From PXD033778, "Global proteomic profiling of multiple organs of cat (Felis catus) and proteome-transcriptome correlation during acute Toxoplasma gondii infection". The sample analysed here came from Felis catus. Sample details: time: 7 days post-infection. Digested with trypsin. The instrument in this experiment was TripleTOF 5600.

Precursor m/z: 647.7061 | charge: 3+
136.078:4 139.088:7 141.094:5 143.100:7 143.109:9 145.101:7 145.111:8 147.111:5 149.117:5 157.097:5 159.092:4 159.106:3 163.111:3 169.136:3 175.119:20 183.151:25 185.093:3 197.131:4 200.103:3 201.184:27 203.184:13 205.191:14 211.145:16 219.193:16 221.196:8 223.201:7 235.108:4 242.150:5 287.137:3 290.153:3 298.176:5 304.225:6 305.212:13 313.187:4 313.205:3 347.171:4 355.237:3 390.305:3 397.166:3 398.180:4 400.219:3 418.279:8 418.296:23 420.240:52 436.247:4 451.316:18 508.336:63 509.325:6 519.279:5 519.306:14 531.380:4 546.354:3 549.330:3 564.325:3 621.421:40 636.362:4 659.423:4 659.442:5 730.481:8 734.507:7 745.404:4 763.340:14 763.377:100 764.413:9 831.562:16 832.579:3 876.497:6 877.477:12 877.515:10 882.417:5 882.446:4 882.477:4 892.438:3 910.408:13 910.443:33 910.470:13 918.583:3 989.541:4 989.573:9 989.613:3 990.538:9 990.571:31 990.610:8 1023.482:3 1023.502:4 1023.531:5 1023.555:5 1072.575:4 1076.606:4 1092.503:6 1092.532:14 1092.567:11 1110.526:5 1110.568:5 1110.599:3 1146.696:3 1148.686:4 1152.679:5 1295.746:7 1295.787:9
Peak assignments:
451.316,y1 +K[+304.2054]
508.336,y2 +G
621.421,y3 +L
734.507,y4 +L
831.562,y5 +P
918.583,y6 +S
420.240,b1 +[+304.2054]-D
519.306,b2 +V
763.377,b4 +ED
910.443,b5 +F
1023.531,b6 +L
1110.568,b7 +S
892.438,b5-H2O
1092.567,b7-H2O
882.446,a5
298.176,int(LSP)
305.212,cleaved tag
Interpretation: [+304.2054]-DVEDFLSPLLGK[+304.2054], 0.99
Matched intensity: 40%; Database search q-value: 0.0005; Protein match: Large ribosomal subunit protein mL49 (A0ABI7ZRE6); Protein positions: 111-122; Species: Felis catus; Precursor neutral mass: 1940.096 Da; Residues the ladder does not order: E3-D4